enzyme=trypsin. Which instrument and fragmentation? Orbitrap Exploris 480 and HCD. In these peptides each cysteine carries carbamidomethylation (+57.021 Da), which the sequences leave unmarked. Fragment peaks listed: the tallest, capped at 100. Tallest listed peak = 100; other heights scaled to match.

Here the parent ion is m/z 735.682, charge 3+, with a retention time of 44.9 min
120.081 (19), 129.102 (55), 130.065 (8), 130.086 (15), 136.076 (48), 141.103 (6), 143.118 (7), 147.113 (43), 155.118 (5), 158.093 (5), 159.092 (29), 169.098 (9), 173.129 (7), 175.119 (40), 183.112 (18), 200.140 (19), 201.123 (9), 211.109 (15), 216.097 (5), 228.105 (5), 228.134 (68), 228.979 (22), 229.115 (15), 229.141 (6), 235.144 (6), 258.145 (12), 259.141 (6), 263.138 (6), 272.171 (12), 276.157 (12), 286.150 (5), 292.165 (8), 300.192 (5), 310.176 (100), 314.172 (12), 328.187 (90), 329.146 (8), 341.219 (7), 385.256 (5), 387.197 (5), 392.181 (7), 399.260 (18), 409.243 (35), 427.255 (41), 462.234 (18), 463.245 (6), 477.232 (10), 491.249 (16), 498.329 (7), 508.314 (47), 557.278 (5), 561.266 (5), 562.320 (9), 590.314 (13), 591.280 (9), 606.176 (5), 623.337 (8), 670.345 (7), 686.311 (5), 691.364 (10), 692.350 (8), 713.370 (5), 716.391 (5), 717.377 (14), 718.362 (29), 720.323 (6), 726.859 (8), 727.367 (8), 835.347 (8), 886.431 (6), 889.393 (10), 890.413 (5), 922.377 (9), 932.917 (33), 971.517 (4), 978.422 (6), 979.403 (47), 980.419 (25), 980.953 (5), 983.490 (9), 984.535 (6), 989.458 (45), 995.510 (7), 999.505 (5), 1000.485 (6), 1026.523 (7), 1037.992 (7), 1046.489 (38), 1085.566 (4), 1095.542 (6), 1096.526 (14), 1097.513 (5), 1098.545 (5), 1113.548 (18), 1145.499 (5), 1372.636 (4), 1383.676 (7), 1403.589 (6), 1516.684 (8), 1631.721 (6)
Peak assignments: 147.11 (y1 +K), 276.16 (y2 +E), 462.23 (y3 +W), 591.28 (y4 +Q(deam)), 720.32 (y5 +E), 835.35 (y6 +D), 922.38 (y7 +S), 979.40 (y8 +G), 889.39 (y15 2+), 932.92 (y16 2+ +S), 989.46 (y17 2+ +L), 1046.49 (y18 2+ +N), 228.13 (b2 +IN), 341.22 (b3 +L), 1026.52 (b9), 1113.55 (b10 +S), 557.28 (b10 2+), 129.10 (y1-H2O), 130.09 (y1-NH3), 258.15 (y2-H2O), 980.95 (y17-NH3 2+), 211.11 (b2-NH3), 1095.54 (b10-H2O), 1096.53 (b10-NH3), 200.14 (a2), 1085.57 (a10), 159.09 (imm. W)
Call: INLSTRPDESIGSDEQ(deam)WEK
Posterior probability: 99%
PTMs: deamidation on Q16
Molecular formula: C93H145N25O37
Bonds covered: 14 of 18
Precursor neutral mass: 2204.024 Da